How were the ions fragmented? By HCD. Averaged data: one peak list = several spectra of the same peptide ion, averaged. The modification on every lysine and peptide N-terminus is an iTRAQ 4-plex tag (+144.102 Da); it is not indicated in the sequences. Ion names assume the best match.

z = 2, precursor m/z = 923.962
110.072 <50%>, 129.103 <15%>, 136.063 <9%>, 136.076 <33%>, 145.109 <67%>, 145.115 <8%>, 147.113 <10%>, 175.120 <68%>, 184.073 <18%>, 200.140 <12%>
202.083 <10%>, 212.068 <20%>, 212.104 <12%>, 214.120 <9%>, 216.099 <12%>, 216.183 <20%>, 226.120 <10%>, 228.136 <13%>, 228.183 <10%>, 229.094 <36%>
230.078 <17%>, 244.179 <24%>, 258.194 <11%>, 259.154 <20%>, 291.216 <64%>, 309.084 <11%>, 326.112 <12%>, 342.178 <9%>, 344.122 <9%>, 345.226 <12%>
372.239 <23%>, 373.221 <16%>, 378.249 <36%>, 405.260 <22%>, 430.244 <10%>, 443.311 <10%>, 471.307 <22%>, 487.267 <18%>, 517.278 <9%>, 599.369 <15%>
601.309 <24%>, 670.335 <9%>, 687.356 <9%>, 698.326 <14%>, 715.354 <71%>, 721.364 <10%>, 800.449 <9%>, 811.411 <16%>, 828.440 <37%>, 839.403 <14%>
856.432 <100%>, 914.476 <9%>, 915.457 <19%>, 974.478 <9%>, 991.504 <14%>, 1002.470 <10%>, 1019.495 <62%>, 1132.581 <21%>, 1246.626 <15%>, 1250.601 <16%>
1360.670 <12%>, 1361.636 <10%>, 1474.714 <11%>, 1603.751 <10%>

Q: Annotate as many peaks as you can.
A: 175.120 -> y1 +R | 517.278 -> y4 +NID | 856.432 -> y7 +PNQ | 1019.495 -> y8 +Y | 1132.581 -> y9 +I | 1246.626 -> y10 +N | 1360.670 -> y11 +N | 1474.714 -> y12 +N | 1603.751 -> y13 +E | 244.179 -> b1 +V | 373.221 -> b2 +E | 487.267 -> b3 +N | 601.309 -> b4 +N | 715.354 -> b5 +N | 828.440 -> b6 +I | 991.504 -> b7 +Y | 839.403 -> y7-NH3 | 1002.470 -> y8-NH3 | 698.326 -> b5-NH3 | 811.411 -> b6-NH3 | 974.478 -> b7-NH3 | 216.183 -> a1 | 345.226 -> a2 | 687.356 -> a5 | 800.449 -> a6 | 915.457 -> parent-NH3 2+ | 200.140 -> int(NI-CO) | 212.104 -> int(PN) | 228.136 -> int(NI) | 229.094 -> int(NN) | 342.178 -> int(NNI) | 136.076 -> Y immonium | 145.109 -> tag ion

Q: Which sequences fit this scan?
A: VENNNIYPNQNIDR
Confidence in the match: 99%